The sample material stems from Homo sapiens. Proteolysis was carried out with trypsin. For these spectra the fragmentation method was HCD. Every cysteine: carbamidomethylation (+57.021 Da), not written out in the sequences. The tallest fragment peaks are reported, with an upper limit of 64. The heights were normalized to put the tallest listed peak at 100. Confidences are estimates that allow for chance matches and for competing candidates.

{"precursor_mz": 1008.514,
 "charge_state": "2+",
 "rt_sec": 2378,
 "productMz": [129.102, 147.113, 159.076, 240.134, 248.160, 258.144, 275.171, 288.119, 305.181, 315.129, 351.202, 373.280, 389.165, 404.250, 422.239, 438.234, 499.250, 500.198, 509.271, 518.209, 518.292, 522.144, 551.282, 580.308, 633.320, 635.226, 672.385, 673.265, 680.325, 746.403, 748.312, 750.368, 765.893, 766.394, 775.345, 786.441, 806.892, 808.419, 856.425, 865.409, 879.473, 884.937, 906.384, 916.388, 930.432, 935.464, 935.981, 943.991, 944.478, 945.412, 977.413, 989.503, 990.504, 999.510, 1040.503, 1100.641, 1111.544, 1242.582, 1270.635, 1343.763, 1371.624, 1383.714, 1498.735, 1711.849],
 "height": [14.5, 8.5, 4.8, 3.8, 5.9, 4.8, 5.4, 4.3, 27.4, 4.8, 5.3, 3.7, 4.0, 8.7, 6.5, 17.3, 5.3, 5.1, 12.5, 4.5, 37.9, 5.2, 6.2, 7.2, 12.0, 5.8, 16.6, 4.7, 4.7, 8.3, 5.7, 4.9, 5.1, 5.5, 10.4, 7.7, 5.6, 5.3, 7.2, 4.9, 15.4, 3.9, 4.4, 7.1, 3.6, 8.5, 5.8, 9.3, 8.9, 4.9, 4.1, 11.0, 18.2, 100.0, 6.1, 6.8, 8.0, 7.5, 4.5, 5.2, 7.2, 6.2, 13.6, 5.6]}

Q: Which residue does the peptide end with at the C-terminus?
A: That is lysine (K).

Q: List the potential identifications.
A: EEGELDKDRVVIDNVGTK [0.99]

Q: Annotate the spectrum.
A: 147.113 is y1; 248.160 is y2; 305.181 is y3; 404.250 is y4; 518.292 is y5; 633.320 is y6; 746.403 is y7; 1100.641 is y10; 1343.763 is y12; 672.385 is y12^2; 786.441 is y14^2; 879.473 is y16^2; 943.991 is y17^2; 673.265 is b6; 916.388 is b8; 1270.635 is b11; 1383.714 is b12; 1498.735 is b13; 806.892 is b14^2; 1711.849 is b15; 856.425 is b15^2; 884.937 is b16^2; 935.464 is b17^2; 129.102 is y1-H2O; 288.119 is a3; 999.510 is precursor-H2O^2; 240.134 is internal VGT-H2O; 258.144 is internal VGT
Another precursor seems to contribute: SAETEKEMATMKEEFQK, 2+, precursor 1008.97. Ions: 159.076 is b2; 275.171 is y2; 389.165 is b4; 422.239 is y3; 518.209 is b5; 551.282 is y4; 680.325 is y5; 775.345 is b7; 808.419 is y6; 906.384 is b8; 1040.503 is y8; 1111.544 is y9; 1242.582 is y10; 1371.624 is y11